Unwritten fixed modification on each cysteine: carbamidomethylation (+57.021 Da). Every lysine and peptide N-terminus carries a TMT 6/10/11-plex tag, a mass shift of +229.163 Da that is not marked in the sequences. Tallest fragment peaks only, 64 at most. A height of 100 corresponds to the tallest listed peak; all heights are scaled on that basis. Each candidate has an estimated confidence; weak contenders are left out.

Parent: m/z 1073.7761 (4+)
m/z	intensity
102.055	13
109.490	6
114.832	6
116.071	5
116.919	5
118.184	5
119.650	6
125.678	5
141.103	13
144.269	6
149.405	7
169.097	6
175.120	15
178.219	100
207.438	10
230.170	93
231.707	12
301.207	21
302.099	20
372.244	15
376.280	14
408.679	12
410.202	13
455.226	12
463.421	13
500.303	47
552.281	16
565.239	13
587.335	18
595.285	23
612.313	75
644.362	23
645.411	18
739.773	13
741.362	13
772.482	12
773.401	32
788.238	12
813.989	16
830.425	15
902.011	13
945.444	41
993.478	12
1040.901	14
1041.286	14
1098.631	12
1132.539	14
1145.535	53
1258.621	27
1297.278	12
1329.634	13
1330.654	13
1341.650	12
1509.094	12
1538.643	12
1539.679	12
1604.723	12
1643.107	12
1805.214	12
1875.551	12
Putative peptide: AAQSGEGDEALAPTQTLAEKPTEGPEAGGAEEEPPGGER (probable, 90%)
Modified residues: only the fixed ones; Elemental formula: C174[13C]8H289N47[15N]2O70; Calculated mass: 4291.0770 Da; Precursor mass error: -0.4 ppm; Protein's organism: Mus musculus; Precursor neutral mass: 4291.075 Da; Residues the ladder does not order: E9-A10, P13-E23, G24-E32, P34-E38
Peak identities: 102.055 [imm E] | 175.120 [y1] | 230.170 [intact tag] | 301.207 [b1] | 302.099 [EGD internal] | 372.244 [b2] | 500.303 [b3] | 587.335 [b4] | 595.285 [y6-NH3] | 612.313 [y6] | 644.362 [b5] | 741.362 [y7] | 773.401 [b6] | 830.425 [b7] | 945.444 [b8] | 1145.535 [b10] | 1258.621 [b11] | 1329.634 [b12] | 1538.643 [y16]

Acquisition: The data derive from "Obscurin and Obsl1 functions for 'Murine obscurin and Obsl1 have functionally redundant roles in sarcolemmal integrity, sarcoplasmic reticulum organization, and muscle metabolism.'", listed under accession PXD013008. Source organism: Mus musculus. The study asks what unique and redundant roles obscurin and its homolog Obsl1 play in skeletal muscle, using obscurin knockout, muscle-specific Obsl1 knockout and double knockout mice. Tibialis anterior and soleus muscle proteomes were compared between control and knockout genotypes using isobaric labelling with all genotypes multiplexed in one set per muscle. The sample was digested using trypsin. Measured on LTQ Orbitrap Elite (HCD).